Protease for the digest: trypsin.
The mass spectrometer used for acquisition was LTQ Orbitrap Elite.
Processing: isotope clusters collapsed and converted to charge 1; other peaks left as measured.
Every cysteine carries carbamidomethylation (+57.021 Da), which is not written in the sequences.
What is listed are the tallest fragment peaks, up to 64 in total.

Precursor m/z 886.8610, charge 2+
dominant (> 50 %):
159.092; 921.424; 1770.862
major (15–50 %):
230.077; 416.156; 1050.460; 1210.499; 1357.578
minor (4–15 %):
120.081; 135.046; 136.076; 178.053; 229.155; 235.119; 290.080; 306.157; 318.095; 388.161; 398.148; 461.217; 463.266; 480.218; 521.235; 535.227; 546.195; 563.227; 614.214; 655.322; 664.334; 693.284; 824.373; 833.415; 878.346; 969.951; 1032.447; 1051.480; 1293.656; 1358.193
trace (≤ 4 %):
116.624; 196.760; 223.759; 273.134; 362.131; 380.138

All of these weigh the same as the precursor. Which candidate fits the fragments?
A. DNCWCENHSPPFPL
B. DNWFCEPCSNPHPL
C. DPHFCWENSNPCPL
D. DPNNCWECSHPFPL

Candidate B.

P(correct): 0.99
What each peak is:
ion	m/z
immonium F	120.08
immonium W	159.09
y2	229.16
b2	230.08
int PH	235.12
int CE	290.08
a3	388.16
b3-H2O	398.15
b3	416.16
y8^2+	461.22
y4	463.27
a4	535.23
b4-NH3	546.20
b4	563.23
y6	664.33
y7	824.37
p-NH3^2+	878.35
y8	921.42
y9-H2O	1032.45
y9	1050.46
y10	1210.50
y11	1357.58